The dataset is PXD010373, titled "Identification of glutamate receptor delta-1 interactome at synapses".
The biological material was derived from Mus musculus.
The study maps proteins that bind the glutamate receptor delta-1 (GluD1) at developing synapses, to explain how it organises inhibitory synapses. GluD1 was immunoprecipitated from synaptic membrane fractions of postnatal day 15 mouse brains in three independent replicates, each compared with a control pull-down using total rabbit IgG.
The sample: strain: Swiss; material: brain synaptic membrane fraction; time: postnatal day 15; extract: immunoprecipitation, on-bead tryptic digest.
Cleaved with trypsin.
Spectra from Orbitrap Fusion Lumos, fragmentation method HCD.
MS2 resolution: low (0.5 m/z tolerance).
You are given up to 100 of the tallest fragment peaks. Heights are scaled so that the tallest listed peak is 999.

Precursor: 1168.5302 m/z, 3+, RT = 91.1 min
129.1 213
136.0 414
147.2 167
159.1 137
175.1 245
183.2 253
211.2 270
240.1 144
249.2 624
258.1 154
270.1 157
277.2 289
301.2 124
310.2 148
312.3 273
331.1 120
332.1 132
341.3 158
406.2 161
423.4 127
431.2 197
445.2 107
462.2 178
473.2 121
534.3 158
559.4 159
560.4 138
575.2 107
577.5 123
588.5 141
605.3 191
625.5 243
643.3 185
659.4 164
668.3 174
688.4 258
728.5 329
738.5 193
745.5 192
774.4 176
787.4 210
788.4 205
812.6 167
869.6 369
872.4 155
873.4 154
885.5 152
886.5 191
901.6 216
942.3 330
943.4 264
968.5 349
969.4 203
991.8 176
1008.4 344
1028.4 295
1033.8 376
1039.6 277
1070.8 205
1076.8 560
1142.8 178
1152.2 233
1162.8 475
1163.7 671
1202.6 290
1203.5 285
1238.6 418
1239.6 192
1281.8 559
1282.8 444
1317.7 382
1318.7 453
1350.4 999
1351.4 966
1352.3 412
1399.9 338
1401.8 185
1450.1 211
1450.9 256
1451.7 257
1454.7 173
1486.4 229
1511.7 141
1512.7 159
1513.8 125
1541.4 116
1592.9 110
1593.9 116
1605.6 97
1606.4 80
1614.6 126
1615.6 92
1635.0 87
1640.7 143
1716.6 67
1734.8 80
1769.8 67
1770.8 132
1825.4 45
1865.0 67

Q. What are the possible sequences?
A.
* YIEQATVHSSMNEMLEEGHDYAVMLYTWR (secure)

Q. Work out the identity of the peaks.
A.
mz,ion
175.1,y1
462.2,y3
625.5,y4
738.5,y5
869.6,y6
968.5,y7
1039.6,y8
1202.6,y9
1317.7,y10
659.4,y10^2
1454.7,y11
1511.7,y12
1640.7,y13
1769.8,y14
885.5,y14^2
942.3,y15^2
1281.8,y21^2
1350.4,y22^2
1399.9,y23^2
1450.1,y24^2
1033.8,y26^3
1614.6,y27^2
1076.8,y27^3
277.2,b2
406.2,b3
534.3,b4
605.3,b5
1734.8,b15
445.2,y3-NH3
1865.0,y15-H2O
688.4,b6-H2O
787.4,b7-H2O
1716.6,b15-H2O
1512.7,b26-H2O^2
249.2,a2
1162.8,prec-H2O^3
136.0,imm Y
159.1,imm W
969.4,y7 iso1

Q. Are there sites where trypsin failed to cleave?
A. It has none.

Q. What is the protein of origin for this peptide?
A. Cytoplasmic FMR1-interacting protein 2 (Cyfip2, Q5SQX6), residues 59 to 87.

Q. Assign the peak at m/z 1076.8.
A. At m/z 1076.8: y27^3, corresponding to the last 27 residues (EQATVHSSMNEMLEEGHDYAVMLYTWR), charge 3+.

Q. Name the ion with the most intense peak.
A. m/z 1350.4 is assigned as y22^2, that is, the last 22 residues (HSSMNEMLEEGHDYAVMLYTWR), charge 2+.